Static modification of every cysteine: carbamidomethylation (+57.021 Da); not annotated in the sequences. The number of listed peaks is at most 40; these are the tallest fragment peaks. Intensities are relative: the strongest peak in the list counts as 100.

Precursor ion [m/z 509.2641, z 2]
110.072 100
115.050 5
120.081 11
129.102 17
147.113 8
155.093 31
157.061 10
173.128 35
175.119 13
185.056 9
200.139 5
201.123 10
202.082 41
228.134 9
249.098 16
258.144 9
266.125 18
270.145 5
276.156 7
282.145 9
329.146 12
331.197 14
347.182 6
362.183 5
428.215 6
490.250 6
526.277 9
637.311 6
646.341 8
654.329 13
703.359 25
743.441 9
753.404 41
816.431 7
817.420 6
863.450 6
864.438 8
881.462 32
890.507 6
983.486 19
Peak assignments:
y1 147.11
y2 276.16
y4 490.25
y6 646.34
y7 703.36
b2 202.08
y1-H2O 129.10
y2-H2O 258.14
b2-NH3 185.06
Sequence: SNLGGVDVEK (99%)
Modified residues: none; Theoretical neutral mass: 1016.5138 Da; Mass error: -0.2 ppm; Intensity explained: 21%; Precursor neutral mass: 1016.514 Da; Residues the ladder does not order: S1-N2, G5-V6, D7-V8

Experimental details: The study's record names Spodoptera frugiperda and Trichoplusia ni. Recorded for this sample: strain: Sf21; material: cells; extract: tryptic peptides, high pH reversed-phase prefractionated; method: MaxQuant Andromeda peak list, HCD FTMS. The protease here was trypsin. These are deconvoluted peaks, so an ion of higher charge, the precursor included, can appear at its 1+ m/z.